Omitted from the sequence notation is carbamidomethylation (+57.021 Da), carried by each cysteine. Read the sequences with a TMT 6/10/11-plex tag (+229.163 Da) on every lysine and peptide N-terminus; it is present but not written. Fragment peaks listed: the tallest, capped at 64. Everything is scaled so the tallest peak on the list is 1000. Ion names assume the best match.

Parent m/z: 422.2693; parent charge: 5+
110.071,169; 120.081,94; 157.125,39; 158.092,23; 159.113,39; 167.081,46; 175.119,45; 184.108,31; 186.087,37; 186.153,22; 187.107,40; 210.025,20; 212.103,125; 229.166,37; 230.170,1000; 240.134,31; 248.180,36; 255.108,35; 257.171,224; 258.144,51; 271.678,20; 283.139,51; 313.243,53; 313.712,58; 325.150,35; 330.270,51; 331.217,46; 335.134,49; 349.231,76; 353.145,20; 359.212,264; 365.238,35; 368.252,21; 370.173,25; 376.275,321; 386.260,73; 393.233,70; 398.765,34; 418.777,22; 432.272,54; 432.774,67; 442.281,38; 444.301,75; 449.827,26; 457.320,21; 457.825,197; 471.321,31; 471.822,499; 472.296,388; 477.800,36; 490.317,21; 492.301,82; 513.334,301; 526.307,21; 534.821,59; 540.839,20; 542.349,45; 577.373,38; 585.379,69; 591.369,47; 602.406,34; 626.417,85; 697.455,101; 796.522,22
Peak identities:
y1 376.275
y2 513.334
y2 2+ 257.171
y3 626.417
y3 2+ 313.712
y4 697.455
y4 2+ 349.231
y5 796.522
y5 2+ 398.765
y6 2+ 442.281
y7 2+ 477.800
y8 2+ 534.821
b1 359.212
b2 472.296
b3 585.379
b4 2+ 471.822
b6 2+ 577.373
y8-NH3 2+ 526.307
a1 331.217
a2 444.301
int(NA-CO) 158.092
int(SV-CO) 159.113
int(PN-CO) 184.108
int(NA) 186.087
int(SV) 187.107
int(PN) 212.103
int(ASV-H2O) 240.134
int(ASV) 258.144
int(PNA) 283.139
int(PNAS) 370.173
immonium H 110.071
whole tag 230.170
First choice: ELLKPNASVALHK
Reliability: almost certain
PTMs: only the fixed ones; Molecular formula: C88[13C]12H170N21[15N]3O24; Theoretical neutral mass: 2106.3133 Da; Error: -1.5 ppm; Intensity explained: 75%; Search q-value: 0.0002; Precursor neutral mass: 2106.310 Da; Order not fixed by the main ion series: none

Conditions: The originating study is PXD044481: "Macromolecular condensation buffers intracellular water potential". Organism: Mus musculus. Recorded for this sample: material: primary lung fibroblasts; tmt channels: control, hypoosmotic, hyperosmotic, low temperature, high temperature (duplicates) mixed in one run. Proteins were digested with trypsin. Spectra were recorded on Q Exactive using HCD fragmentation.